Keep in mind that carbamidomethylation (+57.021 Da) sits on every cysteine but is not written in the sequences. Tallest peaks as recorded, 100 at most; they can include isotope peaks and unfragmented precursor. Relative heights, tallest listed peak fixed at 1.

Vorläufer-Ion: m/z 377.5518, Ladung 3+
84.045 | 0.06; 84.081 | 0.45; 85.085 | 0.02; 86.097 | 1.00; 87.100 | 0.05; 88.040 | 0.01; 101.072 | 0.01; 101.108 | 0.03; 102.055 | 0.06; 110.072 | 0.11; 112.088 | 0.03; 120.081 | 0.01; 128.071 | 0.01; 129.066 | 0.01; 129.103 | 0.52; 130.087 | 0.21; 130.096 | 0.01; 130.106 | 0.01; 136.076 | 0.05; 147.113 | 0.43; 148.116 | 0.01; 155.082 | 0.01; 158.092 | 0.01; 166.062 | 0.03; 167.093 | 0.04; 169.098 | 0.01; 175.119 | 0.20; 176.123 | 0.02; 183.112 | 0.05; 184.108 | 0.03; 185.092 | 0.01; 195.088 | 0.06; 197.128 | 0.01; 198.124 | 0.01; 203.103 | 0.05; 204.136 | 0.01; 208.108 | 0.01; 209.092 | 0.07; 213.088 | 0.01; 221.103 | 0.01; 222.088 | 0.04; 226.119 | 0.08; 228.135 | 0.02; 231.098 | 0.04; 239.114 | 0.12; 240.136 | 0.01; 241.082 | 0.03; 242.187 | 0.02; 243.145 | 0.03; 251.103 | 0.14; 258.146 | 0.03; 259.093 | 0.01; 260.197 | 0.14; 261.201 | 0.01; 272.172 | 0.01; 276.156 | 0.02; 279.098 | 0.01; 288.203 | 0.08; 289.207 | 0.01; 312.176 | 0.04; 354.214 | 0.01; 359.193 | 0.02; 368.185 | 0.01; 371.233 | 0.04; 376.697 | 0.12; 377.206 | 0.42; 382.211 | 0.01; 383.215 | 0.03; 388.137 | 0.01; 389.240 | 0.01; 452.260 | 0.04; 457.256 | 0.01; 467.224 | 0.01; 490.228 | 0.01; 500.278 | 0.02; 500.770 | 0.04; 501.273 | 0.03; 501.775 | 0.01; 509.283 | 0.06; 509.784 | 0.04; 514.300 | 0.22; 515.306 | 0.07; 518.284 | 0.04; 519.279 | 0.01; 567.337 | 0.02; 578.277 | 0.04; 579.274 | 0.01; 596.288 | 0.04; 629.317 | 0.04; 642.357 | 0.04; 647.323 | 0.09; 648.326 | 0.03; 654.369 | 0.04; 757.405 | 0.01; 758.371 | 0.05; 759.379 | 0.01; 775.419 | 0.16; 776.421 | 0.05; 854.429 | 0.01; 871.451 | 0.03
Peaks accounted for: [(84.05, "E-H2O immonium"), (84.08, "K-NH3 immonium"), (85.09, "K-NH3 immonium 13C"), (86.10, "L/I immonium"), (87.10, "L/I immonium 13C"), (101.11, "K immonium"), (102.06, "E immonium"), (129.10, "y1-H2O"), (130.09, "y1-NH3"), (130.11, "y1-H2O 13C"), (147.11, "y1"), (148.12, "y1 13C"), (228.14, "b2"), (231.10, "int EE-CO"), (240.14, "int KE-H2O"), (241.08, "int EE-H2O"), (242.19, "y2-H2O"), (243.15, "int NK"), (258.15, "int KE"), (259.09, "int EE"), (260.20, "y2"), (261.20, "y2 13C"), (371.23, "y3-H2O"), (388.14, "int EEE"), (389.24, "y3"), (452.26, "y7^2"), (500.28, "y4-H2O"), (500.77, "y8-NH3^2"), (501.27, "y8-NH3^2 13C"), (501.78, "y8-NH3^2 13C2"), (509.28, "y8^2"), (509.78, "y8^2 13C"), (518.28, "y4"), (629.32, "y5-H2O"), (647.32, "y5"), (648.33, "y5 13C"), (757.41, "y6-H2O"), (775.42, "y6"), (776.42, "y6 13C"), (854.43, "b7-NH3"), (871.45, "b7")]
Ranking:
#1 LNKKEEELK (confident, 99%)
Molecular formula: C49H87N13O17
Calculated mass: 1129.6343 Da
Explained intensity: 60%
Bonds covered: 8 of 8
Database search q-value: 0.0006
Protein: Gap junction alpha-1 protein (Gja1, P23242)
Location: 106-114
Protein's organism: Mus musculus
Residues the ladder does not order: none

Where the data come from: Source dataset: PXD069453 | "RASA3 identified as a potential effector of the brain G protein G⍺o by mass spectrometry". The sample was prepared from Mus musculus. The sample: material: whole brain lysate immunoprecipitate; treatment: control IgG IP; extract: gel plug in-gel tryptic digest. Digested with trypsin. Instrument of acquisition: Q Exactive Plus.